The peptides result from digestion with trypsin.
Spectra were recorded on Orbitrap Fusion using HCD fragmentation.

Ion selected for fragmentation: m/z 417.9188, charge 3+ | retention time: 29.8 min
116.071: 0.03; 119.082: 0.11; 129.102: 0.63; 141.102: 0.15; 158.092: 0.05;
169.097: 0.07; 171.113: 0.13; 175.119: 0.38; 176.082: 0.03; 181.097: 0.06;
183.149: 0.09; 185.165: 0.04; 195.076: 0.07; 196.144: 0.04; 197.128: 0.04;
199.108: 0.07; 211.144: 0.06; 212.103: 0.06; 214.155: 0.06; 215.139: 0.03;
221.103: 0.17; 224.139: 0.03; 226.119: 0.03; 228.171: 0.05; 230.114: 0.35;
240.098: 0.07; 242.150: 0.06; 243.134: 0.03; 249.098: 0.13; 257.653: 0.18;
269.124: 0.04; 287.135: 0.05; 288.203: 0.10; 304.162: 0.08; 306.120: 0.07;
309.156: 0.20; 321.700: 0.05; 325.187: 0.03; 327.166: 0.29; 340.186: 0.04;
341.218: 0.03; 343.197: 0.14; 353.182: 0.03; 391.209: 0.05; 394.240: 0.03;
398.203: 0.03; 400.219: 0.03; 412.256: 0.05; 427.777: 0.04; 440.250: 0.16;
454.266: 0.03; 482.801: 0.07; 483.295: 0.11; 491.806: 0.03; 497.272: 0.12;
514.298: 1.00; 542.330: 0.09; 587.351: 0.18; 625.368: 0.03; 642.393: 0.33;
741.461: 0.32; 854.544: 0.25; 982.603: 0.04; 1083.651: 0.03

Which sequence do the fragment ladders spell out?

The uncharged mass of the precursor at m/z 417.9188 (3+) is 1250.735 Da.

y ions in order from the C-terminus, measured from water plus a proton (19.018):
y1 175.119: +156.101 = R
y2 304.162: +129.043 = E
y4 514.298: +210.136 = possibly L/I + P (order not shown)
y5 642.393: +128.095 = K
y6 741.461: +99.068 = V
y7 854.544: +113.083 = L/I
y8 982.603: +128.059 = Q
y9 1083.651: +101.048 = T
Beyond the last y ion, up to the whole peptide (MH+): 168.09 = possibly A + P (order not shown)

The b ions, taken from the N-terminus, build up from a proton (1.007):
b2 169.097: +168.090 = possibly A + P (order not shown)
b4 398.203: +229.106 = possibly Q + T (order not shown)

Partial sequence: {168.090}TQLVK{210.136}ER. L stands for leucine or isoleucine, which have the same mass.

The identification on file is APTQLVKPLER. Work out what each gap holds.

AP weighs 168.090, for the gap of 168.090.
PL weighs 210.137, for the gap of 210.136.
The peptide's calculated mass is 1250.735 Da.

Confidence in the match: firm, 99%
Peaks accounted for: 141.10 a2, 158.09 y1-NH3, 169.10 b2, 171.11 PT-CO internal, 175.12 y1, 181.10 PT-H2O internal, 183.15 PL-CO internal, 199.11 PT internal, 211.14 PL internal, 212.10 TQ-H2O internal, 215.14 LE-CO internal, 228.17 VK internal, 230.11 TQ internal, 242.15 a3, 243.13 LE internal, 257.65 y4²⁺, 287.14 y2-NH3, 304.16 y2, 309.16 PTQ-H2O internal, 321.70 y5²⁺, 325.19 TQL-H2O internal, 327.17 PTQ internal, 340.19 PLE internal, 341.22 QLV internal, 343.20 TQL internal, 394.24 y10³⁺, 398.20 b4, 400.22 y3-NH3, 427.78 y7²⁺, 440.25 PTQL internal, 482.80 y8-H2O²⁺, 483.30 y8-NH3²⁺, 491.81 y8²⁺, 497.27 y4-NH3, 514.30 y4, 542.33 y9²⁺, 625.37 y5-NH3, 642.39 y5, 741.46 y6, 854.54 y7, 982.60 y8, 1083.65 y9